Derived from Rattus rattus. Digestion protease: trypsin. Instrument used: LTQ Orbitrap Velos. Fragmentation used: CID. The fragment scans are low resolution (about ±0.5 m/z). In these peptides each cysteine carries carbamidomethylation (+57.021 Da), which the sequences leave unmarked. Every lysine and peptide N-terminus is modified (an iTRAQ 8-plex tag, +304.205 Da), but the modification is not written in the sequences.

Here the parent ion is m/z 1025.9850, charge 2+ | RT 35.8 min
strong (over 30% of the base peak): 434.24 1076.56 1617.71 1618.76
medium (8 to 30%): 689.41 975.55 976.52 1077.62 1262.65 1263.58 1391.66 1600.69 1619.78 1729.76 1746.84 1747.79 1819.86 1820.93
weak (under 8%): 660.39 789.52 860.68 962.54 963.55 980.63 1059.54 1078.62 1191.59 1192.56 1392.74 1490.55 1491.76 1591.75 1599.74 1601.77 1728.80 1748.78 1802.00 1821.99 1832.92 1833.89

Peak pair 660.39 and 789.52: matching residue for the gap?
Spacing 129.13 -> glutamate (E), residue mass 129.04.

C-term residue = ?
Arginine (R).

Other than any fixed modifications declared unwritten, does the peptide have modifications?
No, none to report.

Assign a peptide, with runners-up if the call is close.
  EPEEADNCIQTLDGR [99%]

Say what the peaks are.
y6	689.41
y8	962.54
y9	1076.56
y10	1191.59
y11	1262.65
y12	1391.66
y14	1617.71
b1	434.24
b3	660.39
b4	789.52
b6	975.55
b11	1591.75
b13	1819.86
y9-NH3	1059.54
y14-H2O	1599.74
y14-NH3	1600.69
b13-H2O	1802.00
y8 13C	963.55
b6 13C	976.52
y9 13C	1077.62
y10 13C	1192.56
y11 13C	1263.58
y12 13C	1392.74
y14-NH3 13C	1601.77
y14 13C	1618.76
b13 13C	1820.93

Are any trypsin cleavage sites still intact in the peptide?
None present.